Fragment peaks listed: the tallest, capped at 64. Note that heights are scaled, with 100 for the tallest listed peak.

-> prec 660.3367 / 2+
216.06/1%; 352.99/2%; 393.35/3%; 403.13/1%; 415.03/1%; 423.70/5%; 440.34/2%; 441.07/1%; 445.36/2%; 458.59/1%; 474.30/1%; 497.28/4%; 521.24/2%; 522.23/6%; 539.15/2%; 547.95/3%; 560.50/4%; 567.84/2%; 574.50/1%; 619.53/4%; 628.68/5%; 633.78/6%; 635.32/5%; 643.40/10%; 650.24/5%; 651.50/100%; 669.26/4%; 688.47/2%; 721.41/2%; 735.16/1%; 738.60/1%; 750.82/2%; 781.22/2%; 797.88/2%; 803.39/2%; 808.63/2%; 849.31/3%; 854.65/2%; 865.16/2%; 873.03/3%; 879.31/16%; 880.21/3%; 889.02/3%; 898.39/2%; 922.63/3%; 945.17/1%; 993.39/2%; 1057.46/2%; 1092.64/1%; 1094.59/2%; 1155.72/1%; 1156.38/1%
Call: QPTNPFLEM[+15.9949]VK
Probability correct: 99%
Mods: oxidation on M9; Elemental formula: C59H94N14O18S; Mass error: -0.2 ppm; Backbone bonds with an ion: 6 of 10; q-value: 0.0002; Protein match: Sister chromatid cohesion protein PDS5 homolog A (PDS5A, Q29RF7); Residues: 602-612; Residues whose order the peaks leave open: Q1-P2, P5-F6, M9-K11
Fragment annotation:
- y3, 393.35
- y8^2+, 497.28
- y4, 522.23
- y9^2+, 547.95
- y5, 635.32
- prec-H2O^2+, 651.50
- b7-NH3, 781.22
- y7, 879.31
- y7 isotope, 880.21
- y8, 993.39

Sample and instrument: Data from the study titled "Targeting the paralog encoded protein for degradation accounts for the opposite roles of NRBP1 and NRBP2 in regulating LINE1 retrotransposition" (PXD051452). Species sampled: Homo sapiens. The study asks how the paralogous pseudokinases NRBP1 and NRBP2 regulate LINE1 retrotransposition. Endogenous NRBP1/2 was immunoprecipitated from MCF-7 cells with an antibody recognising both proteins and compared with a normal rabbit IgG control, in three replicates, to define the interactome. Experimental condition: strain: MCF-7; material: cells; extract: immunoprecipitate, in-gel trypsin digest. Proteolytic enzyme: trypsin. The fragment scans are low resolution (about ±0.5 m/z).